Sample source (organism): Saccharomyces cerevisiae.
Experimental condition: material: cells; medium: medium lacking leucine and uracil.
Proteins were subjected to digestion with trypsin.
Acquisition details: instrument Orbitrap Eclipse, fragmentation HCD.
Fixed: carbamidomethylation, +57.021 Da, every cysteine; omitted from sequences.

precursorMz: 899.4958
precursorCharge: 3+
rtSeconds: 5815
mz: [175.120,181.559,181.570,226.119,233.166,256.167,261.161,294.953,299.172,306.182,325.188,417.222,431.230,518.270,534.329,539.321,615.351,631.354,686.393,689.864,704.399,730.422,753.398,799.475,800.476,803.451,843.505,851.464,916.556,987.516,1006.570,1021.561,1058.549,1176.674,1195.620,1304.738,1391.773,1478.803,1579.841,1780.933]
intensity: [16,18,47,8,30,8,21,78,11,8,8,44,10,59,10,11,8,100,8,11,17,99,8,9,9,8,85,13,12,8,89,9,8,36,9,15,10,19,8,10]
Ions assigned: y1 +R = 175.120; y4 +GNA = 417.222; y5 +T = 518.270; y6 +L = 631.354; y7 +V = 730.422; y8 +I = 843.505; y9 +Y = 1006.570; y10 +K(ac) = 1176.674; y11 +Q = 1304.738; y12 +S = 1391.773; y13 +S = 1478.803; y14 +T = 1579.841; y16 +NS = 1780.933; b2 +FL = 261.161; b7 = 704.399; b9 +LV = 916.556; b4-H2O = 431.230; b6-H2O = 615.351; b7-H2O = 686.393; b8-H2O = 799.475; a2 = 233.166; internal LAA = 256.167; internal QK(ac) = 299.172
Proposed sequence: FLTSLAALVNSTSSQK(ac)YIVLTGNAR - 99%
Modifications: acetylation on K16
Molecular formula: C120H198N32O38
Precursor error: +4.1 ppm
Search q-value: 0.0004
Protein's organism: Saccharomyces cerevisiae